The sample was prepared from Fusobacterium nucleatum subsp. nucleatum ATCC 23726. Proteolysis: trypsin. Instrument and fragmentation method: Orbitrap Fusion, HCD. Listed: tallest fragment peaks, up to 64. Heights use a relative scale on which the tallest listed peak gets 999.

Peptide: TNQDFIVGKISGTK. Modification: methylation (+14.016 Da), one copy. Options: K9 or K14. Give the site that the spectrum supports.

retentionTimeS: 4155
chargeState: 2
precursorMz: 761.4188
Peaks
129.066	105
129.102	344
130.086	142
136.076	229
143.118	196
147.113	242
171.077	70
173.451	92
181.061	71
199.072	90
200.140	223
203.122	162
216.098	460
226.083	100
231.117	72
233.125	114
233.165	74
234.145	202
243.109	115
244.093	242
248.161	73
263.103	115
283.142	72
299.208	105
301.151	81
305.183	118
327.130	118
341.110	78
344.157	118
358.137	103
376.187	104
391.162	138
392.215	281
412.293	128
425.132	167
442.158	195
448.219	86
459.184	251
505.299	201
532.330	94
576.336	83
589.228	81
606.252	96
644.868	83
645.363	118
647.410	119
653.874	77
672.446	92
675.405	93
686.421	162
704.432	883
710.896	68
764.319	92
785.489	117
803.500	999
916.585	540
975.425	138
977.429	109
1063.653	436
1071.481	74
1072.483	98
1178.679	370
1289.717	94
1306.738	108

The modification sits at K9, so the peptide is TNQDFIVGK[+14.0157]ISGTK. The evidence from y1 at 147.113, y4 at 392.215 and y5 at 505.299 fits K9 and not K14.

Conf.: 90%
Peaks accounted for: 147.113: y1 +K | 248.161: y2 +T | 305.183: y3 +G | 392.215: y4 +S | 505.299: y5 +I | 647.410: y6 +K[+14.0157] | 704.432: y7 +G | 803.500: y8 +V | 916.585: y9 +I | 1063.653: y10 +F | 532.330: y10++ | 1178.679: y11 +D | 1306.738: y12 +Q | 653.874: y12++ | 710.896: y13++ +N | 216.098: b2 +TN | 344.157: b3 +Q | 459.184: b4 +D | 606.252: b5 +F | 129.102: y1-H2O | 130.086: y1-NH3 | 686.421: y7-H2O | 785.489: y8-H2O | 1289.717: y12-NH3 | 644.868: y12-H2O++ | 645.363: y12-NH3++ | 199.072: b2-NH3 | 327.130: b3-NH3 | 442.158: b4-NH3 | 589.228: b5-NH3 | 200.140: internal GK[+14.0157] | 243.109: internal NQ | 244.093: internal QD | 263.103: internal DF | 299.208: internal VGK[+14.0157] | 358.137: internal NQD | 376.187: internal DFI | 391.162: internal QDF | 412.293: internal IVGK[+14.0157]